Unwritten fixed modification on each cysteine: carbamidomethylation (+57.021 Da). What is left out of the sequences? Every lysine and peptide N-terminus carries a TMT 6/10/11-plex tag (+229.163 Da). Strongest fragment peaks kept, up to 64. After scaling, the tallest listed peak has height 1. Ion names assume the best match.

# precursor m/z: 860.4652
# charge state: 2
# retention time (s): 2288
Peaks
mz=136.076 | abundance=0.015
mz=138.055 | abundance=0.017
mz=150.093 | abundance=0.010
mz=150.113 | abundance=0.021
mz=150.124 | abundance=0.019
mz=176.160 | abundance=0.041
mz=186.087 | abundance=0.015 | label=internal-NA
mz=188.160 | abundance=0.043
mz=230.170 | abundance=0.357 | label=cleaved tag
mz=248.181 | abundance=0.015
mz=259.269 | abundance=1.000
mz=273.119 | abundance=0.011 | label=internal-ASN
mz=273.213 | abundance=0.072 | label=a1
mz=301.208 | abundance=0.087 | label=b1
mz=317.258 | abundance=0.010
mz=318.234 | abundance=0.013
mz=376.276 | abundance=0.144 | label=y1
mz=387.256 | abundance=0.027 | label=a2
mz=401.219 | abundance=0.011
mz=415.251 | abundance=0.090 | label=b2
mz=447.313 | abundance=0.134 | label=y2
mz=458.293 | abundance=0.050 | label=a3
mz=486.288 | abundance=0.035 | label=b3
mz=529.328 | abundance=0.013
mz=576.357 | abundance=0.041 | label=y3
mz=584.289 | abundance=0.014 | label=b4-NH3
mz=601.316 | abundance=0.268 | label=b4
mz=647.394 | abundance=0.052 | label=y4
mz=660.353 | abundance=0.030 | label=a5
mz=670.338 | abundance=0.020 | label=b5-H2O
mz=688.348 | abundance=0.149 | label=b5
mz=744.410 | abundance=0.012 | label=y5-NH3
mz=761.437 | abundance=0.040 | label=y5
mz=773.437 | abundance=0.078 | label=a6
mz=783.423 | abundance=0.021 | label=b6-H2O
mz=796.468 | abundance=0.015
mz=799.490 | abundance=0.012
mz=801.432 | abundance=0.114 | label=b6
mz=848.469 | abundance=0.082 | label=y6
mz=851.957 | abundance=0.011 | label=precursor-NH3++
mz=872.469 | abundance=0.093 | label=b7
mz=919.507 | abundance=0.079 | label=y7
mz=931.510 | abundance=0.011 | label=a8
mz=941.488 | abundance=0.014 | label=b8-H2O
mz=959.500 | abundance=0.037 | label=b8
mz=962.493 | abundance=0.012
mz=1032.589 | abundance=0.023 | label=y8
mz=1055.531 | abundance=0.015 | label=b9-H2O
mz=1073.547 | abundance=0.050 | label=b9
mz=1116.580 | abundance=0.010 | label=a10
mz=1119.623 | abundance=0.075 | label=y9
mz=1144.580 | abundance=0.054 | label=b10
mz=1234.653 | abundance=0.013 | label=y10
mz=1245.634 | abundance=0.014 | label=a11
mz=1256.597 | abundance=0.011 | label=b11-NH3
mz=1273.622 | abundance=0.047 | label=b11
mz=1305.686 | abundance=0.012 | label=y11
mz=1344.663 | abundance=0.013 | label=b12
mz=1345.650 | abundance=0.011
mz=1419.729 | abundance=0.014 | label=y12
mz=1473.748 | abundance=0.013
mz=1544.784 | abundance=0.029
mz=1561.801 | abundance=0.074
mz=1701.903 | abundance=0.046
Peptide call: ANADSLASNAEAK
Estimated confidence: confident
Modified residues: only the fixed ones
Mass error: -2.7 ppm
Explained intensity: 64%
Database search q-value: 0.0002
Protein's organism: Bacillus subtilis
Stretches of unproven order: none

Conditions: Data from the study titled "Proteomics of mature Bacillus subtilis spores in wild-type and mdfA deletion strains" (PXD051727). The sample originates from Bacillus subtilis PY79. Sample details: strain: PY79; material: mature spores; extract: high pH reversed-phase peptide fraction; fraction: 2. Peptides were produced with trypsin as the protease. Instrument: Orbitrap Fusion.